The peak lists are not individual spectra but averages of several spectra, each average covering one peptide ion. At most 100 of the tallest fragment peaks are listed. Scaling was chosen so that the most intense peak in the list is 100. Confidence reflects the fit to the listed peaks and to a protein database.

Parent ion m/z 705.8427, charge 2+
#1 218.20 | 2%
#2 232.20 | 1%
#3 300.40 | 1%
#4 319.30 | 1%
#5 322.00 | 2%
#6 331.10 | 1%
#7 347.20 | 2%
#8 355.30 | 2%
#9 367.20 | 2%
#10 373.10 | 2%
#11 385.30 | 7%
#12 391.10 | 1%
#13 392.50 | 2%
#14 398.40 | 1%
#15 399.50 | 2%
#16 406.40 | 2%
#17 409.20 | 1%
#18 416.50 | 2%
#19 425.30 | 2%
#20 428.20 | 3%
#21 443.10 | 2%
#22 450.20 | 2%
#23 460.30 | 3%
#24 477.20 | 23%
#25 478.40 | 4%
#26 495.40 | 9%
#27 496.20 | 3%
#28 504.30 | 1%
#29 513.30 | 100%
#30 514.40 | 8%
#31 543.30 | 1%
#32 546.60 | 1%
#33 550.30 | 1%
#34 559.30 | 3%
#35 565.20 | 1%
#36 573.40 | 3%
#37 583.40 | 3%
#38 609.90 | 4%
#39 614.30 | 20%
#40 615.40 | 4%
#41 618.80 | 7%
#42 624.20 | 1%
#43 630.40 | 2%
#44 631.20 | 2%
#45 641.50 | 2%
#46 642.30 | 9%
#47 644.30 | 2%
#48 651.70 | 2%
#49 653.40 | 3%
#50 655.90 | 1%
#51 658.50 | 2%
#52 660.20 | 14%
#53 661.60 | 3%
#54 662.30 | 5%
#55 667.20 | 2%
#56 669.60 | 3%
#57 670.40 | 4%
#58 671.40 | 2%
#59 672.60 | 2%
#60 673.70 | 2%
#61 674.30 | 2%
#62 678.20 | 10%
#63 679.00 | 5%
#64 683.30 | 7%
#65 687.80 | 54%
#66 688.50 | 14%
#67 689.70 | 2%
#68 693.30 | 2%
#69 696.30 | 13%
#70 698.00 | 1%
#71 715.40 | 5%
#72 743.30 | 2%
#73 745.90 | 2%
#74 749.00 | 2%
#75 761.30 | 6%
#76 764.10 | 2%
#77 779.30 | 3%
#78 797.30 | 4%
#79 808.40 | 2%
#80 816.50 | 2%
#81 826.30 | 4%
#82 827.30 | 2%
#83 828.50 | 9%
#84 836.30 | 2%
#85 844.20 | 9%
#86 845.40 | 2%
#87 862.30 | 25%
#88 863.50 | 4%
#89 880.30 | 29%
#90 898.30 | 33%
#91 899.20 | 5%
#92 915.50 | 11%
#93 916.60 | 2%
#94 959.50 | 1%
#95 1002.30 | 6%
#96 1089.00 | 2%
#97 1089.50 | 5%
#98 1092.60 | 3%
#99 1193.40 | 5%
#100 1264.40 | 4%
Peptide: SSM(ox)SSSITTPPTAK (99%)
Calculated mass: 1409.6708 Da; Matched intensity: 49%; Protein match: HMG box-containing protein C28F2.11 (SPBC28F2.11, Q9USU7); Protein positions: 294-307; Taxon: Schizosaccharomyces pombe; Order taken from the database: A13-K14
Annotated peaks: y2 (218.20) | b3 (322.00) | y5-H2O (495.40) | y5 (513.30) | y5 13C (514.40) | y6 (614.30) | y6 13C (615.40) | y12++ (618.80) | y13++ (662.30) | b7-H2O (678.20) | b7 (696.30) | y7 (715.40) | b8-H2O (779.30) | b8 (797.30) | y8 (828.50) | b9-H2O (880.30) | b9 (898.30) | b9 13C (899.20) | y9 (915.50) | y9 13C (916.60) | y11 (1089.50) | b11 (1092.60) | b12 (1193.40)

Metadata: Taxonomy: Schizosaccharomyces pombe. Fragmentation technique: CID. Fragment masses are of low resolution, good to about 0.5 m/z.